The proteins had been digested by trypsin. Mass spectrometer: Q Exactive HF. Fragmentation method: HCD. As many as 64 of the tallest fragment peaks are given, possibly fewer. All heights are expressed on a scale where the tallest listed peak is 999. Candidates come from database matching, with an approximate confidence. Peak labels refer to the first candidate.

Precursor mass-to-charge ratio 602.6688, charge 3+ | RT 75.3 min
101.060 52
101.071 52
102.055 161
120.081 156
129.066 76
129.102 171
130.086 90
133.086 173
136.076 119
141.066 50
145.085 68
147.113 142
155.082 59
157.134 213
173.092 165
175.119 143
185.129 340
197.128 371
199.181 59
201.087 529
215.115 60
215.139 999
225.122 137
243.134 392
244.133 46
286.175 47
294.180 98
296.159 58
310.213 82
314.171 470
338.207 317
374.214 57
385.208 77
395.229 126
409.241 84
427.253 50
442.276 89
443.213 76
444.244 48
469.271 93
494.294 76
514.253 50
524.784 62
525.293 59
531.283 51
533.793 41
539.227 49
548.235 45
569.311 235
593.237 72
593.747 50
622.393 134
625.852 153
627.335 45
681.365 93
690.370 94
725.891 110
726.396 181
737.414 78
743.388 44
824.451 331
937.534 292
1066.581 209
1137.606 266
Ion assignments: 147.113 (y1 +K), 294.180 (y2 +F), 395.229 (y3 +T), 494.294 (y4 +V), 622.393 (y5 +K), 737.414 (y6 +D), 824.451 (y7 +S), 937.534 (y8 +L), 469.271 (y8^2), 1066.581 (y9 +E), 533.793 (y9^2), 1137.606 (y10 +A), 569.311 (y10^2), 625.852 (y11^2 +I), 690.370 (y12^2 +E), 725.891 (y13^2 +A), 243.134 (b2 +EL), 427.253 (b4 +LA), 129.102 (y1-H2O), 130.086 (y1-NH3), 524.784 (y9-H2O^2), 681.365 (y12-H2O^2), 225.122 (b2-H2O), 338.207 (b3-H2O), 409.241 (b4-H2O), 102.055 (a1), 215.139 (a2), 157.134 (LA-CO internal), 173.092 (AE-CO internal), 185.129 (LA internal), 201.087 (AE internal), 296.159 (LAE-H2O internal), 314.171 (LAE internal), 385.208 (AEIA internal), 443.213 (EIAE internal), 444.244 (LSDK internal), 120.081 (immonium F), 726.396 (y13^2 isotope)
Best match: ELLAEIAELSDKVTFK (prob. 0.99)
Chemical formula: C82H136N18O27; Theoretical neutral mass: 1804.9822 Da; Error: +1.3 ppm